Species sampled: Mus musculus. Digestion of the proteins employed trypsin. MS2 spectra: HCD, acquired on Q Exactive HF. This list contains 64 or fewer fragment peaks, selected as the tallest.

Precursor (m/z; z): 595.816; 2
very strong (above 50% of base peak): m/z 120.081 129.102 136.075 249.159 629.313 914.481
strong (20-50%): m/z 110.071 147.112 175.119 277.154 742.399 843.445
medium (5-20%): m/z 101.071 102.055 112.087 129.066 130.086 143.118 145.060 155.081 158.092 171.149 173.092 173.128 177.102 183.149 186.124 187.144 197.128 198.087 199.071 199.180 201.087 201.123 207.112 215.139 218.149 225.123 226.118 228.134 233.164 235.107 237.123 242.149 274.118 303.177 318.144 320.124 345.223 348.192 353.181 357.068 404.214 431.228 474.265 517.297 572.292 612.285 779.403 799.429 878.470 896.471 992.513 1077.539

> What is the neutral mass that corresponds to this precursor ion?
In daltons, 1189.617, from (m/z − 1.00728) × 2.

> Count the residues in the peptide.
The peptide has 10 residues.

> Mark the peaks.
y1 +R: 175.119
y4 +PNW: 572.292
y5 +G: 629.313
y6 +L: 742.399
y7 +T: 843.445
y8 +A: 914.481
y9 +Y: 1077.539
b2 +LY: 277.154
b3 +A: 348.192
y1-NH3: 158.092
y5-NH3: 612.285
y8-H2O: 896.471
b4-H2O: 431.228
a2: 249.159
internal GP: 155.081
internal AT: 173.092
internal TL-CO: 187.144
internal TL-H2O: 197.128
internal YA-CO: 207.112
internal TL: 215.139
internal YA: 235.107
immonium R-NH3: 112.087
immonium Y: 136.075

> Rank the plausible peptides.
LYATLGPNWR [99%]